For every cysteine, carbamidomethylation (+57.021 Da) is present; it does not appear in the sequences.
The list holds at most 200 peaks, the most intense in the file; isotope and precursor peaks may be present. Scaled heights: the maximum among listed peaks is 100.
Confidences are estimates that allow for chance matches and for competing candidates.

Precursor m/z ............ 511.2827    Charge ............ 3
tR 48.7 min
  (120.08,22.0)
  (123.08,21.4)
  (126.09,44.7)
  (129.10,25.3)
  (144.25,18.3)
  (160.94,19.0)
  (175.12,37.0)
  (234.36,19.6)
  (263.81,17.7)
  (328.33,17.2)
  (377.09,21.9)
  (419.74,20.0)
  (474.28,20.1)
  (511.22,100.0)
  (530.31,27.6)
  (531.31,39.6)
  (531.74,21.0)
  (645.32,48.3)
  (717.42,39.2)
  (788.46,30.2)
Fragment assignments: y5 at 531.31 | y7 at 717.42 | y8 at 788.46 | b7 at 645.32 | y1-H2O at 129.10
Call: KDAVSSGVASVVDVAK
P(correct): 90%
Mods: none
Elemental formula: C65H114N18O24
Mass error: +0.6 ppm
Share of listed intensity explained: 30%
Source protein: Perilipin-4 (PLIN4, Q96Q06)
Neutral mass: 1530.826 Da
Order not fixed by the main ion series: K1-G7, S10-V11, V12-K16

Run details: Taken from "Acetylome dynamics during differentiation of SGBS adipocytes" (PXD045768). The sample under study is from Homo sapiens. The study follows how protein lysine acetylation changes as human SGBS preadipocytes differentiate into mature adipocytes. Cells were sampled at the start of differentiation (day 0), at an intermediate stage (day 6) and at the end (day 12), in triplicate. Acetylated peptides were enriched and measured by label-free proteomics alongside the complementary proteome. Sample details: strain: SGBS; material: differentiating adipocytes (cells); treatment: adipogenic differentiation; extract: acetyl-lysine immunoaffinity enriched peptides. Digestion: trypsin. The instrument was Q Exactive HF.